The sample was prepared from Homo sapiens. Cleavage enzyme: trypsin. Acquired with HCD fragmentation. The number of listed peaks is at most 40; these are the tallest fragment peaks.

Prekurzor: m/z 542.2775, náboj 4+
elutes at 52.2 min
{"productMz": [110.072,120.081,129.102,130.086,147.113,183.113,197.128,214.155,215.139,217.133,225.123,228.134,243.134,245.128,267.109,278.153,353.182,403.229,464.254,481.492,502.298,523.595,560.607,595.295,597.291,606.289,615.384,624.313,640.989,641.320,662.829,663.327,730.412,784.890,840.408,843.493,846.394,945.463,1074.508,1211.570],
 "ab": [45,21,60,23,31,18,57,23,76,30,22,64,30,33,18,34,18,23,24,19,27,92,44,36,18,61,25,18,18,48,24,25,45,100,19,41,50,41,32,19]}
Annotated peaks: y1 (147.113) | y2 (278.153) | y4 (464.254) | y5 (595.295) | y8 (846.394) | y9 (945.463) | y10 (1074.508) | y11 (1211.570) | y11(2+) (606.289) | y12(2+) (662.829) | y14(2+) (784.890) | y14(3+) (523.595) | b3 (228.134) | b17(3+) (597.291) | y1-H2O (129.102) | y1-NH3 (130.086) | y15-H2O(2+) (840.408) | internal LE-CO (215.139) | internal PF-CO (217.133) | internal LE-H2O (225.123) | internal LE (243.134) | internal PF (245.128) | internal HQ[+0.9840] (267.109) | internal PFLHQ[+0.9840] (624.313) | H immonium (110.072) | F immonium (120.081) | y12(2+) isotope (663.327)
Candidate: AGVQLEPFLHQ[+0.9840]VGGHMSVMK
Conf.: confident
Modified residues: deamidation on Q11
Calculated mass: 2165.0762 Da
Explained intensity: 72%
Backbone bonds with an ion: 12 of 19
Protein match: Inositol hexakisphosphate kinase 3 (IP6K3, Q96PC2)
Organism: Homo sapiens
Observed mass: 2165.081 Da